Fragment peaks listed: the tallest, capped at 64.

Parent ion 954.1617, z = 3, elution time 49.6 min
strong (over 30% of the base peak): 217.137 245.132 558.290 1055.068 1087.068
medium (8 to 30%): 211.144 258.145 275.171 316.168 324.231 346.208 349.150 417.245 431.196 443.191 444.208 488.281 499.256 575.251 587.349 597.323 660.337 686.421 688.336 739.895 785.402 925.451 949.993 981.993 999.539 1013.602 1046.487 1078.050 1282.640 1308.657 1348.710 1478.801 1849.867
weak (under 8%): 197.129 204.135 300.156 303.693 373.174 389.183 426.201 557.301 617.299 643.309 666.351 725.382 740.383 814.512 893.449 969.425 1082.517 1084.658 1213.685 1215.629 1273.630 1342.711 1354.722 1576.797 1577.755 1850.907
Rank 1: MLADSGLPIISADSM[Oxidation]EEAAQKVVAAAAGK (confident, 99%)
PTMs: oxidation on M15
Mass error: +9.6 ppm
Bonds covered: 20 of 28
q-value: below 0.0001
Order taken from the database: M1-L2, S5-G6, P8-I9, S11-D13, S14-M15, A19-Q20, G28-K29
What each peak is: {"y22^2": 1087.068, "a2": 217.137, "y22-CH4SO^2": 1055.068, "b2": 245.132, "b6": 575.251, "internal LP": 211.144, "y19^2": 925.451, "y6": 488.281, "y20^2": 981.993, "b7": 688.336, "y4": 346.208, "y3": 275.171, "a7": 660.337, "y5": 417.245, "y3-NH3": 258.145, "y7": 587.349, "b4": 431.196, "y11": 1013.602, "y22-H2O^2": 1078.050, "b3": 316.168, "y20-CH4SO^2": 949.993, "y19": 1849.867, "internal PIISAD": 597.323, "y8": 686.421, "y27^2": 1308.657, "y12": 1084.658, "internal LAD": 300.156, "y2": 204.135, "y19-CH4SO^2": 893.449, "y14": 1342.711, "y25^2": 1215.629, "y13": 1213.685, "y16": 1576.797, "internal DSGL": 373.174, "y9": 814.512}
Probably co-isolated: GYQISQYEIPVVQGGQITIQVPANEK, 3+, precursor 953.83. Ions: b3 349.150, y5 558.290, b8 969.425, y9 999.539, b9 1082.517, y13 1354.722

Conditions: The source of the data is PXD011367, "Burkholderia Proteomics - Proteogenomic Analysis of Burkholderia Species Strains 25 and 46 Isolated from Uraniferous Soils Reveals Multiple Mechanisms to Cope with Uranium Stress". The sample was prepared from Burkholderia sp. H5.7(2011). Proteolysis was carried out with trypsin. Analysis was carried out on Q Exactive.